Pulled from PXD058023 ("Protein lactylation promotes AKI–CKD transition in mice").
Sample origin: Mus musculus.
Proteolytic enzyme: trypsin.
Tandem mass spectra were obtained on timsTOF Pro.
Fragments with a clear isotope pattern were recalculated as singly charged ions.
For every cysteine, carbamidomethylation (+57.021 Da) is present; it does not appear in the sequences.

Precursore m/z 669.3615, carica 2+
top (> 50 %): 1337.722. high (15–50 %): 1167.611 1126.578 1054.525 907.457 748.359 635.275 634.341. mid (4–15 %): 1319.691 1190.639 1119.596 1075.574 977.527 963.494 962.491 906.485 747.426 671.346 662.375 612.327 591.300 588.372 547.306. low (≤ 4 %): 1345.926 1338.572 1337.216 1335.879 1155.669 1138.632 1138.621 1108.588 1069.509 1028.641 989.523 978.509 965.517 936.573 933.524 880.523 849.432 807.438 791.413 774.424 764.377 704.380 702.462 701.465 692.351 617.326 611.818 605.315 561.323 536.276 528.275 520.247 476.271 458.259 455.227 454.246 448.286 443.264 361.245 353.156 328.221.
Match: AVIFCLSADK(hib)K
Estimated probability: 0.80
Other candidates: AVIFCLSADKK(hib) (0.05)
Positional isomers that this scan does not fully resolve.
Protein match: Destrin (Dstn, Q9R0P5); Position in protein: 35-45
Annotated peaks, assuming the first: 361.245 is y2; 458.259 is y3-H2O; 476.271 is y3; 547.306 is y4; 591.300 is b5; 634.341 is y5; 704.380 is b6; 747.426 is y6; 791.413 is b7; 907.457 is y7; 1054.525 is y8; 1167.611 is y9; 1337.722 is precursor